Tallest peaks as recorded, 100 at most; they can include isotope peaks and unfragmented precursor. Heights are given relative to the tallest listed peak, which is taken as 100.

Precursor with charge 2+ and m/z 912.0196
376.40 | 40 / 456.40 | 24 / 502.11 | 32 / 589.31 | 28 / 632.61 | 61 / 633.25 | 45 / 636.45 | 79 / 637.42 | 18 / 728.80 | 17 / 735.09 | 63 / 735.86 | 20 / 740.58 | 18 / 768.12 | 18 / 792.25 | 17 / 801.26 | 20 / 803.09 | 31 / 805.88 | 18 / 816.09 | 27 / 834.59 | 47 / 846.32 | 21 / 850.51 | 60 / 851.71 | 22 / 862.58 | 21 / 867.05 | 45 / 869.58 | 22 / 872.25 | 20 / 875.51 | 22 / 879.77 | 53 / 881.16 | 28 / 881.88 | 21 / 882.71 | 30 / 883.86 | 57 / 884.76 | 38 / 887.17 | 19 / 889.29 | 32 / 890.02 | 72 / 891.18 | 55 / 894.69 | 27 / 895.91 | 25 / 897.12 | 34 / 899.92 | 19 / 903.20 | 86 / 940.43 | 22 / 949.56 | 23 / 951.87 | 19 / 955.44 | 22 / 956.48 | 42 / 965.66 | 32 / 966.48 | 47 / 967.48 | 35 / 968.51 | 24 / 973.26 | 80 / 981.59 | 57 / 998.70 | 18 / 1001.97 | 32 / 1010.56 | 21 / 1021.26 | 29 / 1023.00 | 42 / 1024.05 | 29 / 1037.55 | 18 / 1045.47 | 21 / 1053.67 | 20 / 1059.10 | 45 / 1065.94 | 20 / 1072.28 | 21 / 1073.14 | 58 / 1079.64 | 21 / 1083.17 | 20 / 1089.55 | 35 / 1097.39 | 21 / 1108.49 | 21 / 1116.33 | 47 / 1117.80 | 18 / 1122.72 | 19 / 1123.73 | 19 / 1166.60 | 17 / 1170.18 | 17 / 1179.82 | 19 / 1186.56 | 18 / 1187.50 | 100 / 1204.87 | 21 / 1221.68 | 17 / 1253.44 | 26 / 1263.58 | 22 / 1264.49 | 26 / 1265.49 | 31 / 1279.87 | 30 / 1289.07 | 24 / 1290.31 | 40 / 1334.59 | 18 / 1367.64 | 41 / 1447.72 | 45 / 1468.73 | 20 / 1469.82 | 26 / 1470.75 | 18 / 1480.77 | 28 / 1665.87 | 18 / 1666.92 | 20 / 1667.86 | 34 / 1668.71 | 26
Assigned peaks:
| m/z | ion |
|---|---|
| 376.40 | y1 |
| 636.45 | y3 |
| 850.51 | y5 |
| 965.66 | y6 |
| 1166.60 | y8 |
| 1253.44 | y9 |
| 1367.64 | y10 |
| 1480.77 | y11 |
| 456.40 | b2 |
| 1187.50 | b9 |
| 1334.59 | b10 |
| 1447.72 | b11 |
| 955.44 | b7-H2O |
| 903.20 | precursor-H2O^2 |
| 637.42 | y3 isotope |
ID: (+229.16)-LINSNSDVDFLK(+229.16) [0.99]
PTMs: a TMT 6/10/11-plex tag on the N-terminus and a TMT 6/10/11-plex tag on K12
Molecular formula: C76[13C]8H137N17[15N]2O25
Calculated monoisotopic mass: 1822.0242 Da
Error: +0.2 ppm
Measured neutral mass: 1822.025 Da
Order not shown by the fragments: N5-S6, V8-D9

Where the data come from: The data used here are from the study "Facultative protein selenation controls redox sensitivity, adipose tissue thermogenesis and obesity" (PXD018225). Source organism: Mus musculus. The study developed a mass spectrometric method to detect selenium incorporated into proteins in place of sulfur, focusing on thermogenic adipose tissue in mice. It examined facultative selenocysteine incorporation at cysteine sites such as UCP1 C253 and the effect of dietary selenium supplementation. The enzyme used for digestion was trypsin. Note that the data were acquired on LTQ Orbitrap Velos with CID fragmentation. The fragment scans are low resolution (about ±0.5 m/z).